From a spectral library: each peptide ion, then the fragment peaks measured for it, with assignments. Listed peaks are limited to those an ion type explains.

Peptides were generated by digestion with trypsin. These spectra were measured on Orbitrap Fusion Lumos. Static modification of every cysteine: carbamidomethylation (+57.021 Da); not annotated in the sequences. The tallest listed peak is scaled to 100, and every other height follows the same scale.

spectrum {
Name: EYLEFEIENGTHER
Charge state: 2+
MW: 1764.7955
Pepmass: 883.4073
| Mass | int | ion |
| :--- | :--- | :--- |
| 1231.567 | 100 | y10 |
| 265.118 | 85 | a2 |
| 842.374 | 83 | y7 |
| 1084.500 | 81 | y9 |
| 955.458 | 81 | y8 |
| 293.113 | 66 | b2 |
| 713.330 | 48 | y6 |
| 1360.612 | 42 | y11 |
| 243.133 | 36 | internal LE |
| 388.190 | 26 | b3-H2O |
| 1066.480 | 22 | y9-H2O |
| 599.287 | 19 | y5 |
| 277.118 | 18 | internal EF |
| 175.119 | 18 | y1 |
| 1342.600 | 17 | y11-H2O |
| 275.103 | 17 | b2-H2O |
| 406.195 | 17 | b3 |
| 136.076 | 11 | immonium Y |
| 441.220 | 11 | y3 |
| 517.228 | 11 | b4-H2O |
| 390.204 | 10 | internal LEF |
| 249.123 | 10 | internal EF-CO |
| 1213.564 | 10 | y10-H2O |
| 825.342 | 10 | y7-NH3 |
| 304.161 | 10 | y2 |
| 535.239 | 9 | b4 |
| 215.138 | 8 | internal LE-CO |
| 938.437 | 8 | y8-NH3 |
| 824.370 | 8 | y7-H2O |
| 519.246 | 8 | internal LEFE |
| 696.304 | 8 | y6-NH3 |
| 542.268 | 7 | y4 |
| 120.081 | 7 | immonium F |
| 102.054 | 5 | a1 |
| 277.154 | 5 | internal YL |
| 249.159 | 5 | internal YL-CO |
| 616.289 | 5 | y10 2+ |
| 424.195 | 5 | y3-NH3 |
| 259.106 | 4 | internal EF-H2O |
| 811.346 | 4 | b6 |
| 682.306 | 3 | b5 |
| 664.294 | 3 | b5-H2O |
| 937.450 | 2 | y8-H2O |
}
P(correct): 99%